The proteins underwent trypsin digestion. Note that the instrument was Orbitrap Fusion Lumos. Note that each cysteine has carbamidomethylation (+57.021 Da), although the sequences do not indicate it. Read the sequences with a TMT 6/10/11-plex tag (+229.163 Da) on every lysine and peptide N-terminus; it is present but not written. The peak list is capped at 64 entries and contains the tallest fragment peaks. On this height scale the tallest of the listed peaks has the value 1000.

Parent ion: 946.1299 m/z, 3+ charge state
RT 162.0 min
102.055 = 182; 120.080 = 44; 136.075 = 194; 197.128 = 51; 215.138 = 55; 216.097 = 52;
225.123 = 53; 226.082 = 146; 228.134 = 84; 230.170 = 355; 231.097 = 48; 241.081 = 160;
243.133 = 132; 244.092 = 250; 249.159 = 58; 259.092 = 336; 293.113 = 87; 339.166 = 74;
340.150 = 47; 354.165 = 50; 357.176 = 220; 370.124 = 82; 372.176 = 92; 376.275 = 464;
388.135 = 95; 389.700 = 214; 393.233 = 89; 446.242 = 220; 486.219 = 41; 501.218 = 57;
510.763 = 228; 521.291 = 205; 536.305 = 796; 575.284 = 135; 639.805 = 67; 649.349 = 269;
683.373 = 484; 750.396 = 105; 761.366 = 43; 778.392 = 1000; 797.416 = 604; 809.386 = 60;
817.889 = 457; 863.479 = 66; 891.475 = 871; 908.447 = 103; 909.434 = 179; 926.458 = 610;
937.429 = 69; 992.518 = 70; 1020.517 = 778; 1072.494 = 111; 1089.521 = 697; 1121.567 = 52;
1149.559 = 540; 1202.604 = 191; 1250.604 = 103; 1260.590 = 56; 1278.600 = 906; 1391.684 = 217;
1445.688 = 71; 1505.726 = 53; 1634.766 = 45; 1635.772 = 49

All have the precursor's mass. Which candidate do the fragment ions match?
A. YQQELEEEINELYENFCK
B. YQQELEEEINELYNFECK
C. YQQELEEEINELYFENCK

Answer: A
Matched ions (b and y): 19 for A, 17 for B and 17 for C.

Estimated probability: 0.99
Ions assigned:
ion	m/z
b4	778.392
b8	1278.600
b5	891.475
y2	536.305
b6	1020.517
y6	1089.521
y5	926.458
y4	797.416
b7	1149.559
y3	683.373
y1	376.275
tag ion	230.170
int EE	259.092
b3	649.349
int NE	244.092
int EIN	357.176
b9	1391.684
b2	521.291
immonium Y	136.075
y7	1202.604
immonium E	102.055
y5-NH3	909.434
int EE-H2O	241.081
int NE-H2O	226.082
int EL	243.133
y6-NH3	1072.494
a4	750.396
a8	1250.604
y5-H2O	908.447
int EEE	388.135
int ELE	372.176
b1	393.233
int YE	293.113
int IN	228.134
int EEE-H2O	370.124
int EIN-H2O	339.166
y9	1445.688
a6	992.518
a5	863.479
int ELEE	501.218
b8-H2O	1260.590
int EL-CO	215.138
b10	1505.726
int EL-H2O	225.123
a7	1121.567
int NE-CO	216.097
int ELE-H2O	354.165
b11 13C	1635.772
int EE-CO	231.097
b11	1634.766
immonium F	120.080
b4-NH3	761.366
int EEIN	486.219